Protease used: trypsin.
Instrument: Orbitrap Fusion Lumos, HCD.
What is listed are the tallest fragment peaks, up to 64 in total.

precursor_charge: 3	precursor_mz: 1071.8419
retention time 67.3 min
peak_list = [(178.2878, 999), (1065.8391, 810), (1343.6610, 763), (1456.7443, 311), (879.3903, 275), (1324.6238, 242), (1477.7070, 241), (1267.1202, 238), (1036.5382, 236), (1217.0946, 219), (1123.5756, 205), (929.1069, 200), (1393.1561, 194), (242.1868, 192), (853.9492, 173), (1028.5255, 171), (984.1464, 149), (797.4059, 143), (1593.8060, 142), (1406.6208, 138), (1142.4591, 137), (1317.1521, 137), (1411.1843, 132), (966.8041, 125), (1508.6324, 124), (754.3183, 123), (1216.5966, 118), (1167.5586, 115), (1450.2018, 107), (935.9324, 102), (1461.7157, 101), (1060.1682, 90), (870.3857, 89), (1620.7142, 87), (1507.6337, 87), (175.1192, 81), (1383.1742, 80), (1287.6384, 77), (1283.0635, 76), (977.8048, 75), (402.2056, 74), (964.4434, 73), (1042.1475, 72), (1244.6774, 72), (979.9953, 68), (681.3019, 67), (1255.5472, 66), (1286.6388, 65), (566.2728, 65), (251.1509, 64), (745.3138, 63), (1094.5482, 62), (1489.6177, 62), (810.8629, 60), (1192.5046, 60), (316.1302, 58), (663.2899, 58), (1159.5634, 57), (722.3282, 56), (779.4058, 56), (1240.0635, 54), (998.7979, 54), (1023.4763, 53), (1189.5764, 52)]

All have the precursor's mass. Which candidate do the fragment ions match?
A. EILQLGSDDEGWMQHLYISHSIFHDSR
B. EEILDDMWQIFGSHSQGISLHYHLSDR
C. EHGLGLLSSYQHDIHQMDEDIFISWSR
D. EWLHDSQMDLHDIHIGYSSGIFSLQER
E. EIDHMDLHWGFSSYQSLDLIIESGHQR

Final answer: D, EWLHDSQMDLHDIHIGYSSGIFSLQER. b and y ions with a match: 2 for A, 1 for B, 1 for C, 27 for D and 1 for E.

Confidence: high
Peak labels: 175.1192 y1 | 779.4058 y6 | 1036.5382 y9 | 1123.5756 y10 | 1286.6388 y11 | 1343.6610 y12 | 1456.7443 y13 | 1593.8060 y14 | 797.4059 y14 2+ | 853.9492 y15 2+ | 979.9953 y17 2+ | 1159.5634 y20 2+ | 1267.1202 y22 2+ | 1324.6238 y23 2+ | 1393.1561 y24 2+ | 929.1069 y24 3+ | 966.8041 y25 3+ | 316.1302 b2 | 566.2728 b4 | 681.3019 b5 | 1142.4591 b9 | 1255.5472 b10 | 1507.6337 b12 | 754.3183 b12 2+ | 1620.7142 b13 | 810.8629 b13 2+ | 879.3903 b14 2+ | 935.9324 b15 2+ | 964.4434 b16 2+ | 663.2899 b5-H2O | 1489.6177 b12-H2O | 745.3138 b12-H2O 2+ | 870.3857 b14-H2O 2+ | 1065.8391 prec-H2O 3+ | 251.1509 internal LH | 1287.6384 y11 13C | 1508.6324 b12 13C